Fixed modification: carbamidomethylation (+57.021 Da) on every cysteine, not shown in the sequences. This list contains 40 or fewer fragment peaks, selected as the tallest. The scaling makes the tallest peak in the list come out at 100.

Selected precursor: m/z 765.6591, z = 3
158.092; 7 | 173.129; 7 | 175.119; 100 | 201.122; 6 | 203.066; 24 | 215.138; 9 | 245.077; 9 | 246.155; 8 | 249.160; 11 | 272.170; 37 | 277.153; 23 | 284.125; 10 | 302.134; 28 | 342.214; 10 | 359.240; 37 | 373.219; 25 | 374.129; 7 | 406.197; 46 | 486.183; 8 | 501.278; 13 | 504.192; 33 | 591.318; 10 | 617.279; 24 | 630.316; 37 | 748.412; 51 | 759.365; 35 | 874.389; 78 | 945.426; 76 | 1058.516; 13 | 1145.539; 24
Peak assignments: 175.119 [y1+], 272.170 [y2+], 373.219 [y3+], 501.278 [y4+], 630.316 [y5+], 759.365 [y6+], 874.389 [y7+], 945.426 [y8+], 1058.516 [y9+], 1145.539 [y10+], 203.066 [b2+], 302.134 [b3+], 504.192 [b5+], 617.279 [b6+], 158.092 [y1-NH3+], 284.125 [b3-H2O+], 486.183 [b5-H2O+], 173.129 [int(SL-CO)], 201.122 [int(SL)], 245.077 [int(DE)], 374.129 [int(GSDN)]
Putative peptide: SDVSDIGSDNCSLADEEQTPR
Match confidence: almost certain
Molecular formula: C89H143N27O42S | Explained intensity: 75% | Bonds covered: 14 of 20 | Organism: Mus musculus | Observed mass: 2293.955 Da

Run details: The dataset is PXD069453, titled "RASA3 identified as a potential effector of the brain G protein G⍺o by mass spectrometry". Taxonomy: Mus musculus. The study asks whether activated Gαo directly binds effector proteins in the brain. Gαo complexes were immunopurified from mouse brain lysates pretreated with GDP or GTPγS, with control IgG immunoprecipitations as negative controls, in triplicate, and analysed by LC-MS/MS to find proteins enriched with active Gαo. Recorded for this sample: material: whole brain lysate immunoprecipitate; treatment: anti-Gαo IP, GTPγS; dose: 100 µM nucleotide; extract: gel plug in-gel tryptic digest. The protease here was trypsin. Which instrument? Q Exactive Plus.